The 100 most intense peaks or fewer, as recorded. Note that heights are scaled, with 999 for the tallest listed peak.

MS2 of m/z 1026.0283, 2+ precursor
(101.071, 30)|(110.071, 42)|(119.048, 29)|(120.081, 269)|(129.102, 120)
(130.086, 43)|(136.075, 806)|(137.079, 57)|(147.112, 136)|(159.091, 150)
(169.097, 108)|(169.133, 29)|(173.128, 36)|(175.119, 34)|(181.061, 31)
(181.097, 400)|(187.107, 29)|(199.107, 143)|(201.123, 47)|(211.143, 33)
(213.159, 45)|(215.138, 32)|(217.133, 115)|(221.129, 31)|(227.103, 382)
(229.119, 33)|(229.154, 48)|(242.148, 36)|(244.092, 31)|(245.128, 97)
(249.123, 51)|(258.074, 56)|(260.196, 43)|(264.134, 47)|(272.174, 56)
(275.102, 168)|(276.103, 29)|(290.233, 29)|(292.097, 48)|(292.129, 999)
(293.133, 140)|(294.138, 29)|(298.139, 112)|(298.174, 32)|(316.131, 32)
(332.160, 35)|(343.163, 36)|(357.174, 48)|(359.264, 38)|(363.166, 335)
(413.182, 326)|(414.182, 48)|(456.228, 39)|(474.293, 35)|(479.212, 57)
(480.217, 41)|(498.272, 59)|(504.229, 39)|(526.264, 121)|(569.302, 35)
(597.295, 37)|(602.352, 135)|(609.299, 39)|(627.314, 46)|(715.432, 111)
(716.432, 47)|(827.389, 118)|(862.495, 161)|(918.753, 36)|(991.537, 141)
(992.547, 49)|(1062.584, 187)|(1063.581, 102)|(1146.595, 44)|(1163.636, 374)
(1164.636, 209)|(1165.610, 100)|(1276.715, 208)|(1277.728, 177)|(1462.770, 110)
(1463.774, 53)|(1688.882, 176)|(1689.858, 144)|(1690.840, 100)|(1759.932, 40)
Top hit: YQAPEWLTAEFLQDVLK (confidence 99%)
Modified residues: none | Chemical formula: C97H143N21O28 | Intensity explained: 77% | Backbone bonds with an ion: 14 of 16 | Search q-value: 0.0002 | Observed mass: 2050.042 Da | Cleavage: one end was not made by the enzyme | Order taken from the database: Y1-Q2, P4-E5
Interpreted peaks: 147.11: y1 | 260.20: y2 | 359.26: y3 | 474.29: y4 | 602.35: y5 | 715.43: y6 | 862.50: y7 | 991.54: y8 | 1062.58: y9 | 1163.64: y10 | 1276.72: y11 | 1462.77: y12 | 1688.88: y14 | 1759.93: y15 | 292.13: b2 | 363.17: b3 | 129.10: y1-H2O | 130.09: y1-NH3 | 1146.60: y10-NH3 | 275.10: b2-NH3 | 264.13: a2 | 169.10: int AP | 199.11: int PE-CO | 213.16: int VL | 215.14: int LT | 227.10: int PE | 242.15: int LQ | 244.09: int QD | 298.14: int APE | 343.16: int QDV | 357.17: int LQD | 413.18: int PEW | 526.26: int PEWL | 627.31: int PEWLT | 101.07: immonium Q | 120.08: immonium F | 136.08: immonium Y | 159.09: immonium W | 137.08: immonium Y M+1 | 276.10: b2-NH3 M+1 | 293.13: b2 M+1 | 294.14: b2 M+2 | 414.18: int PEW M+1 | 716.43: y6 M+1 | 992.55: y8 M+1 | 1063.58: y9 M+1 | 1164.64: y10 M+1 | 1277.73: y11 M+1 | 1463.77: y12 M+1

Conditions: Biological source: Drosophila melanogaster. The digestion used trypsin. MS instrument: Q Exactive | fragmentation: HCD.